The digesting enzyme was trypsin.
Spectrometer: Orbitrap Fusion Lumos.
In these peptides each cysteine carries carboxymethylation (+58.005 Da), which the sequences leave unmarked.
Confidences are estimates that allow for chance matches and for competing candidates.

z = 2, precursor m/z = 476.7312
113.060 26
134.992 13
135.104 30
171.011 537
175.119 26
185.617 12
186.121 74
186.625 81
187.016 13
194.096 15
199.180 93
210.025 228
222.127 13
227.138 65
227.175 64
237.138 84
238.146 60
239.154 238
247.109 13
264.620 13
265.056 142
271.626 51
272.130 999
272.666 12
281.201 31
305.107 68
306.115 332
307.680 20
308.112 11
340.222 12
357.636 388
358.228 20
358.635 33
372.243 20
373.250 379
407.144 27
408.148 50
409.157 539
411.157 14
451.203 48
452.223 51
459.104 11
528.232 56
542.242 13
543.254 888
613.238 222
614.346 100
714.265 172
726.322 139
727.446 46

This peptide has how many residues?
Residues: 7.

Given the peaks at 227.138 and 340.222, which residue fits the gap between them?
Spacing 113.084 -> leucine or isoleucine (L/I), residue mass 113.084.

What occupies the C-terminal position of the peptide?
That is arginine (R).

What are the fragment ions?
175.119 y1; 452.223 y3; 613.238 y4; 726.322 y5; 227.138 b2; 340.222 b3

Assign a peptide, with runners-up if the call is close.
(+42.01)-ALLCYNR, probability 98%

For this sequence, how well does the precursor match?
Taking 476.7315 as the calculated m/z, the error equals -0.6 ppm.

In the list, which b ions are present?
b2 and b3.